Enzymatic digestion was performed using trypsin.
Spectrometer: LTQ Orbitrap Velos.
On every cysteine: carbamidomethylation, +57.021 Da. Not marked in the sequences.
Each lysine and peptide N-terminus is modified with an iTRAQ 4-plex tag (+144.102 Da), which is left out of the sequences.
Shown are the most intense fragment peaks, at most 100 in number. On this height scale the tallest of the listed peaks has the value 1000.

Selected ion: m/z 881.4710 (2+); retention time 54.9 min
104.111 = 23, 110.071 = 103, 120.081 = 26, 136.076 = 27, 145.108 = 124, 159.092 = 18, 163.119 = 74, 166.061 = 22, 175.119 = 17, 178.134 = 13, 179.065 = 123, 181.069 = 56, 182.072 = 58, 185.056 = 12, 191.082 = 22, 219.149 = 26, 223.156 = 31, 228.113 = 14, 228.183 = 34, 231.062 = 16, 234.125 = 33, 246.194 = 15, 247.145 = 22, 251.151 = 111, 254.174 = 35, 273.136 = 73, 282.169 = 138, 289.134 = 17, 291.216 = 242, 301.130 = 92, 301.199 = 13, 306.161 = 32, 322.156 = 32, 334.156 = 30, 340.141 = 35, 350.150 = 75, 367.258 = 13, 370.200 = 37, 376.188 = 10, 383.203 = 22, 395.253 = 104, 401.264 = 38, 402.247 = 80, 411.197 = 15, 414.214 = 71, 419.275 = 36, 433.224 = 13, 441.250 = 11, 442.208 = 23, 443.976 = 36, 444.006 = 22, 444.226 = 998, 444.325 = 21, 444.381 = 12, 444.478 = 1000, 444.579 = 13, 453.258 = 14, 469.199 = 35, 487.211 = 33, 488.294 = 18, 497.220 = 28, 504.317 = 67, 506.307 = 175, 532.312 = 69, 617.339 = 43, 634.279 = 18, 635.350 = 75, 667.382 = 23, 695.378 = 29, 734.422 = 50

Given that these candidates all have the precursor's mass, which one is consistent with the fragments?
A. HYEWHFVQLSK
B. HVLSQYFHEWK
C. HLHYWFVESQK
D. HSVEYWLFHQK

Select C (HLHYWFVESQK). The matched b and y ions number 2 for A, 2 for B, 10 for C and 3 for D.

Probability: 0.99
Identified fragments: immonium H at 110.071, immonium F at 120.081, immonium Y at 136.076, whole tag at 145.108, immonium W at 159.092, a1 at 254.174, b1 at 282.169, y1 at 291.216, a2 at 367.258, int. FVE at 376.188, b2 at 395.253, y2-H2O at 401.264, y2-NH3 at 402.247, int. LHY at 414.214, y2 at 419.275, int. WFV at 433.224, y6++ at 441.250, int. HYW at 487.211, y3-H2O at 488.294, int. YWF at 497.220, a3 at 504.317, y3 at 506.307, b3 at 532.312, y4-H2O at 617.339, int. HYWF at 634.279, y4 at 635.350, a4 at 667.382, b4 at 695.378, y5 at 734.422